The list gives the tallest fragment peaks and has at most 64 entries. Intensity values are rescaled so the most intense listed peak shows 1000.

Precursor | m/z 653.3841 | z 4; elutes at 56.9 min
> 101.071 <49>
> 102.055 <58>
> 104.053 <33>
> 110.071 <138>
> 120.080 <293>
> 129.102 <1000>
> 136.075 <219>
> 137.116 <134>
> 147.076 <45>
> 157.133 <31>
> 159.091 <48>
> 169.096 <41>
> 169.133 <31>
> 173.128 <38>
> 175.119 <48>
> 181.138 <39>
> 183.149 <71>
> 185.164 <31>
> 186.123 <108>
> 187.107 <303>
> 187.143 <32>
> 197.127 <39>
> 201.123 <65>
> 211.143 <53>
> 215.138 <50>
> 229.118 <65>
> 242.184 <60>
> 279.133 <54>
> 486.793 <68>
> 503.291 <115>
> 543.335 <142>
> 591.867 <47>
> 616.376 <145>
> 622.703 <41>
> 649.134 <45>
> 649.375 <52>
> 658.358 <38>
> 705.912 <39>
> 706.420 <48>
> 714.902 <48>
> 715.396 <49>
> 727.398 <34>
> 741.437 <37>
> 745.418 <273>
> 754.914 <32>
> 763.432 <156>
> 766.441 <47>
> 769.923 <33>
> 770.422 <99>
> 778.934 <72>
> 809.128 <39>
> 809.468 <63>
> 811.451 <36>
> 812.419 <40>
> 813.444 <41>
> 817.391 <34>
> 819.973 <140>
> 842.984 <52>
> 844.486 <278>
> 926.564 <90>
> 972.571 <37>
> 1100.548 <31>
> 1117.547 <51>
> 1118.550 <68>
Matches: {"GKKKEELLKQLDDLKVELSQLR": "very high"}
Calculated mass: 2609.5116 Da | Precursor error: -1.6 ppm | Share of listed intensity explained: 47% | Organism: Homo sapiens | Precursor neutral mass: 2609.507 Da | Stretches of unproven order: G1-K2, K4-L8, S19-L21
Explained peaks: 101.071 -> imm(Q), 102.055 -> imm(E), 169.096 -> b2-NH3, 173.128 -> LS-CO internal, 175.119 -> y1, 186.123 -> b2, 201.123 -> LS internal, 229.118 -> LD internal, 242.184 -> LK internal, 486.793 -> y8^2+, 503.291 -> y4, 543.335 -> y9^2+, 591.867 -> b10^2+, 616.376 -> y5, 622.703 -> b16^3+, 649.134 -> precursor-NH3^4+, 658.358 -> y11^2+, 705.912 -> b12^2+, 714.902 -> y12^2+, 727.398 -> y6-H2O, 745.418 -> y6, 754.914 -> b13-NH3^2+, 763.432 -> b13^2+, 766.441 -> y19^3+, 769.923 -> y13-H2O^2+, 770.422 -> y13-NH3^2+, 778.934 -> y13^2+, 809.128 -> y20^3+, 809.468 -> y20^3+ 13C, 811.451 -> b14-NH3^2+, 819.973 -> b14^2+, 842.984 -> y14^2+, 844.486 -> y7, 926.564 -> b8, 972.571 -> y8

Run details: Taxonomy: Homo sapiens. Sample details: material: cell lysate; method: SILAC, Q Exactive; silac pair: MCF-10A vs MCF-7. Peptides were generated by digestion with trypsin. Frag. method: HCD.